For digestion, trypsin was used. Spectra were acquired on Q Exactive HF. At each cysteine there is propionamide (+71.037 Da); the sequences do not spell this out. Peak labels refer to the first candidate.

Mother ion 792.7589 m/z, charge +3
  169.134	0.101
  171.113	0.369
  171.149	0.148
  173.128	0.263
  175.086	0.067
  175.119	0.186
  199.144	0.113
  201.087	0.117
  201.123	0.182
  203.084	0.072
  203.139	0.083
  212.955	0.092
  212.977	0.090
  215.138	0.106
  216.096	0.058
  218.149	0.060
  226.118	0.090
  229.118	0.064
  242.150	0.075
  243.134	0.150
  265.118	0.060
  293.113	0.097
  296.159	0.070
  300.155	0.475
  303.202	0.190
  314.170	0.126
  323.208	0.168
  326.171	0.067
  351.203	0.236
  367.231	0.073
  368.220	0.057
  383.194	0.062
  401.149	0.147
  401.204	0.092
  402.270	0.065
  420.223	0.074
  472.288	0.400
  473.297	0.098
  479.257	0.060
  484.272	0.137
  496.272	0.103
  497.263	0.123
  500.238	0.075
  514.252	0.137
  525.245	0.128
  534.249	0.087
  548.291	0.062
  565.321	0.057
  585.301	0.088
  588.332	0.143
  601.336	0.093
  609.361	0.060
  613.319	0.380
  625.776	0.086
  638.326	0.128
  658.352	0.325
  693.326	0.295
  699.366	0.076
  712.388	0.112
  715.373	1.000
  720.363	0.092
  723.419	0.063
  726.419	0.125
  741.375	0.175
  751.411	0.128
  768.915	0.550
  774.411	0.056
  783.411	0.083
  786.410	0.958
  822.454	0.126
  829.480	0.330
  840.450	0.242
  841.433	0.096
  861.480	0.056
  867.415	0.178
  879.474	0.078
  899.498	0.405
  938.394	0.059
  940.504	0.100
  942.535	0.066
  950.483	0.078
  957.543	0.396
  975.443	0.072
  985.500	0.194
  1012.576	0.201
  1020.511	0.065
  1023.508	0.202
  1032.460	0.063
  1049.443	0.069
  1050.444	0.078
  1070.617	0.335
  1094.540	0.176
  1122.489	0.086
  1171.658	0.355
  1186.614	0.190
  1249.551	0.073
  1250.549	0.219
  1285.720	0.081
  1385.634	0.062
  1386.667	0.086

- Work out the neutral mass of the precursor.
  Using (m/z − 1.00728) × 3, the mass is 2375.255 Da.

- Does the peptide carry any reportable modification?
  No, none.

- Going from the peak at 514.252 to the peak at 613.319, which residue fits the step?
  Peak-to-peak difference 99.067; matches valine (V), residue mass 99.068.

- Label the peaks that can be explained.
  - y1, 175.119
- b2, 201.087
- int(GAP), 226.118
- int(LAG), 242.150
- b3-18, 296.159
- b3, 314.170
- int(PGPV), 351.203
- y4, 472.288
- b5, 514.252
- int(PGPVC), 525.245
- y11-17^2, 585.301
- y5, 601.336
- b6, 613.319
- y6, 658.352
- b7, 712.388
- y7, 715.373
- y15^2, 768.915
- y8, 786.410
- b9, 840.450
- y9, 899.498
- y10, 1012.576
- y11, 1186.614

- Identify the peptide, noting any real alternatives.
  EALEAVVGAPGPVCLLAGGEPTVR - almost certain
Likely interfering peptide: GIELTLQIQDAVGVK, charge 2, m/z 792.45; its peaks: b2 171.113, b3 300.155, y3 303.202, y4 402.270, y6 588.332, y8 829.480, y9 957.543, y10 1070.617